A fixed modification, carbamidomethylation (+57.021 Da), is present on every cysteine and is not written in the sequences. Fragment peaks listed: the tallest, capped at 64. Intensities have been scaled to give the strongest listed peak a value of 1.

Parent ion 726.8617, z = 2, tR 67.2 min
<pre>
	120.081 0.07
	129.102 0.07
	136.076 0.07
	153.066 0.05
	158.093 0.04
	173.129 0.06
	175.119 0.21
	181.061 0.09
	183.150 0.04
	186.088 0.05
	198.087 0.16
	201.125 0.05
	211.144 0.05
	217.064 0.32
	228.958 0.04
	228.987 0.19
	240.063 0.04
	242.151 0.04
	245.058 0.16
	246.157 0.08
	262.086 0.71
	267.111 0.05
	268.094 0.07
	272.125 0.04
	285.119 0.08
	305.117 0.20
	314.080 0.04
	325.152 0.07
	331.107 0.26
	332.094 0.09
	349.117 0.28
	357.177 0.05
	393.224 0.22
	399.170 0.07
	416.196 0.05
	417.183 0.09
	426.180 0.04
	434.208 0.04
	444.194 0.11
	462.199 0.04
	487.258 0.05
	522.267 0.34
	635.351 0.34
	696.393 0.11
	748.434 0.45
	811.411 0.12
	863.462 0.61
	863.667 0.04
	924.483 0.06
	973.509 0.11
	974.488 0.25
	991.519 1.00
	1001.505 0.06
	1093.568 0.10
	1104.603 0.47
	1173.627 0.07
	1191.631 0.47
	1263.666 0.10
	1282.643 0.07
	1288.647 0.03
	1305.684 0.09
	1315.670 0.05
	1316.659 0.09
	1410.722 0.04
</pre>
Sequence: M(ox)NSIQDLIEFAR
Confidence: 99%
Alternative assignments: none
Calculated mass: 1451.7079 Da
Precursor mass error: +0.7 ppm
Share of listed intensity explained: 73%
Cleavages seen: 11 of 11
Precursor neutral mass: 1451.709 Da
Annotated peaks: 120.081 imm F | 158.093 y1-NH3 | 173.129 int SI-CO | 175.119 y1 | 198.087 b2-CH4SO | 201.125 int SI | 242.151 int IQ | 245.058 b2-NH3 | 246.157 y2 | 262.086 b2 | 285.119 b3-CH4SO | 331.107 b3-H2O | 332.094 b3-NH3 | 349.117 b3 | 357.177 int IQD | 393.224 y3 | 434.208 a4 | 444.194 b4-H2O | 462.199 b4 | 487.258 y8-H2O^2 | 522.267 y4 | 635.351 y5 | 748.434 y6 | 863.462 y7 | 973.509 y8-H2O | 974.488 y8-NH3 | 991.519 y8 | 1104.603 y9 | 1173.627 y10-H2O | 1191.631 y10 | 1288.647 y11-NH3 | 1305.684 y11

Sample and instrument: Recorded for this sample: organism: Metallosphaera javensis and Candidatus Micrarchaeota ARM-1; material: whole cells; treatment: co-culture with symbiont ARM-1. The peptides come from proteins digested with trypsin. Mass spectrometer Orbitrap Exploris 480, fragmentation HCD.